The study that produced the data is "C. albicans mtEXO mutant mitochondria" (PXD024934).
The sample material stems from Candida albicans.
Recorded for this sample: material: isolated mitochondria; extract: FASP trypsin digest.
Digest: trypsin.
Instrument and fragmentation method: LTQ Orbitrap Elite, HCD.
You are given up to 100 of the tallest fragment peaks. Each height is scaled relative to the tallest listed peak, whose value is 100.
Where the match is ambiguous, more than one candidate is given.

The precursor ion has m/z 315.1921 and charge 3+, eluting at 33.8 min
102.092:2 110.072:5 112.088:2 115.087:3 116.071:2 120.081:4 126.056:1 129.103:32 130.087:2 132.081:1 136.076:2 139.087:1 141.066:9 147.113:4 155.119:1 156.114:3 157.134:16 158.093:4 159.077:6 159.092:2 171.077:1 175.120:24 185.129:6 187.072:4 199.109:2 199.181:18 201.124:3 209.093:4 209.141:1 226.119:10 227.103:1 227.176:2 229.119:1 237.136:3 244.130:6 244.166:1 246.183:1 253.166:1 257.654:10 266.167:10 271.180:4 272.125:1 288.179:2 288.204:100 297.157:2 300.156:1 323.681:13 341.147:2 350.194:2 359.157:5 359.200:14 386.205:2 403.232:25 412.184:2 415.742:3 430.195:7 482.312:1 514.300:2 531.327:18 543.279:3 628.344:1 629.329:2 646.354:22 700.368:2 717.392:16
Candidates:
* LLADKDIR (confidence 99%)
Elemental formula: C41H74N12O13
Theoretical neutral mass: 942.5498 Da
Error: +4.9 ppm
Source protein: Uncharacterized protein (CAALFM_C400230WA, A0A1D8PKZ4)
Residues: 158-165
Species: Candida albicans
Peak assignments: 112.088 = imm(R-NH3), 157.134 = internal LA-CO, 158.093 = y1-NH3, 159.077 = internal AD-CO, 175.120 = y1, 185.129 = internal LA, 187.072 = internal AD, 199.181 = a2, 201.124 = internal DI-CO, 227.176 = b2, 229.119 = internal DI, 244.130 = internal DK, 257.654 = y4-NH3++, 266.167 = y4++, 271.180 = y2-NH3, 288.204 = y2, 300.156 = internal LAD, 323.681 = y5++, 350.194 = y6-H2O++, 359.157 = internal DKD, 359.200 = y6++, 386.205 = y3-NH3, 403.232 = y3, 415.742 = y7++, 430.195 = internal ADKD, 514.300 = y4-NH3, 531.327 = y4, 628.344 = y5-H2O, 629.329 = y5-NH3, 646.354 = y5, 700.368 = y6-NH3, 717.392 = y6